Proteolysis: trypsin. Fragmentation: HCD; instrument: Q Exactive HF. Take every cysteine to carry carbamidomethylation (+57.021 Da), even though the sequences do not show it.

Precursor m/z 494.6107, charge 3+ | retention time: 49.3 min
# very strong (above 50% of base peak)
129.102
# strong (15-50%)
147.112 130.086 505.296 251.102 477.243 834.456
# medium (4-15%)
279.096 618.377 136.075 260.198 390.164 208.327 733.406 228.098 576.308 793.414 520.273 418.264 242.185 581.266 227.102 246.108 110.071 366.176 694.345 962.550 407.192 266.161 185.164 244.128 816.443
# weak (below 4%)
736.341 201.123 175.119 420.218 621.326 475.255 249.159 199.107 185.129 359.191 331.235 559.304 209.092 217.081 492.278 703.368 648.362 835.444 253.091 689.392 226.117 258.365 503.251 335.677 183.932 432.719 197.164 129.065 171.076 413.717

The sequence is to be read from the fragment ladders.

The precursor ion (m/z 494.6107, charge 3+) has a neutral mass of 1480.810 Da.

Start at 19.018 (water plus a proton) and follow the y series from the C-terminus:
y1 147.112: +128.094 = K
y2 260.198: +113.086 = L/I
y3 331.235: +71.037 = A
y4 418.264: +87.029 = S
y5 505.296: +87.032 = S
y6 618.377: +113.081 = L/I
y7 733.406: +115.029 = D
y8 834.456: +101.050 = T
y9 962.550: +128.094 = K
The last y ion falls 519.27 short of MH+, which corresponds to a stretch of undetermined residues

b series | from N-terminus | start H+ (1.007):
b2 244.128: +243.121 = a gap that may be D + K, or G + W, or R + S (this step gives no order)
b3 407.192: +163.064 = Y
b4 520.273: +113.081 = L/I
b5 648.362: +128.089 = K

Sequence with mass gaps: (243.121 Da)YLKTDLSSALK. L = Leu or Ile.

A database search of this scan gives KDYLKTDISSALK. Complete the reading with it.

KD accounts for the 243.121 gap (calc. 243.122).
The whole peptide comes to 1480.814 Da, against 1480.810 measured.

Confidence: 0.99
Assignments:
129.102,y1-H2O
130.086,y1-NH3
136.075,immonium Y
147.112,y1
185.129,int(AL)
201.123,y4-NH3++
217.081,int(TD)
226.117,b2-H2O
227.102,b2-NH3
228.098,int(SSA-H2O)
242.185,y2-H2O
244.128,b2
246.108,int(SSA)
251.102,int(DY-CO)
260.198,y2
279.096,int(DY)
331.235,y3
359.191,int(ISSA)
390.164,b3-NH3
407.192,b3
418.264,y4
432.719,b7++
492.278,a4
503.251,b4-NH3
505.296,y5
520.273,b4
576.308,b10++
618.377,y6
648.362,b5
733.406,y7
816.443,y8-H2O
834.456,y8
962.550,y9